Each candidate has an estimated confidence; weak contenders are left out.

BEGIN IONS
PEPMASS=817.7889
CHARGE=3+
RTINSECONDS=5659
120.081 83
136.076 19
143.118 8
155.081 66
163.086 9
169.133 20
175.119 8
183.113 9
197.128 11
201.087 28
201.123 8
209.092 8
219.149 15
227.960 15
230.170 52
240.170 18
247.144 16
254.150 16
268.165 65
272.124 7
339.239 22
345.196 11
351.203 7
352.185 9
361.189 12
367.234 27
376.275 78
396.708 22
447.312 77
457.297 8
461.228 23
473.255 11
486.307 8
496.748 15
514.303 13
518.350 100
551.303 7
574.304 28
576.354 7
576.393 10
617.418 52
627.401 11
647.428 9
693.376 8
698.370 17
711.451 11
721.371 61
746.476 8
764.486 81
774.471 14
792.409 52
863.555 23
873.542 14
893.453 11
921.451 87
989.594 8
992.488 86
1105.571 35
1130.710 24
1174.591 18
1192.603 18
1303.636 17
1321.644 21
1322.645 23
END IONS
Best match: (tmt)-DQTFAEALSEPGLVFVAAK(tmt)
Conf.: secure, 99%
Alternatives: -
Modified residues: a TMT 6/10/11-plex tag on the N-terminus and a TMT 6/10/11-plex tag on K19
Monoisotopic mass: 2450.3463 Da
Protein match: Cathepsin D (cathD, Q7K485)
Location: 159-177
Protein's organism: Drosophila melanogaster
Precursor neutral mass: 2450.345 Da
Order not shown by the fragments: P11-L13
Ions assigned: 518.35: y3 | 921.45: b6 | 992.49: b7 | 120.08: immonium F | 764.49: y5 | 376.28: y1 | 447.31: y2 | 155.08: int. PG | 268.17: int. PGL | 721.37: b4 | 230.17: whole tag | 617.42: y4 | 792.41: b5 | 1105.57: b8 | 201.09: int. AE | 574.30: b3 | 367.23: int. PGLV | 1130.71: y9 | 863.56: y6 | 1322.65: b10+i | 1321.64: b10 | 1192.60: b9 | 1174.59: b9-H2O | 1303.64: b10-H2O | 247.14: int. VF | 219.15: int. VF-CO | 514.30: int. PGLVF | 473.26: b2 | 893.45: a6 | 345.20: b1 | 183.11: int. LS-H2O | 201.12: int. LS | 693.38: a4 | 272.12: int. AEA

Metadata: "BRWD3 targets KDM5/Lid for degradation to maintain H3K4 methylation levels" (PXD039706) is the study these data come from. Sample species: Drosophila melanogaster. Recorded for this sample: material: embryos; time: 18-24 h after egg laying; extract: anti-HA immunoprecipitation; mixed conditions: BRWD3-HA IP and Oregon-R control IP, 3 replicates each. The peptides come from proteins digested with trypsin. How were the spectra acquired? On Orbitrap Fusion, using HCD.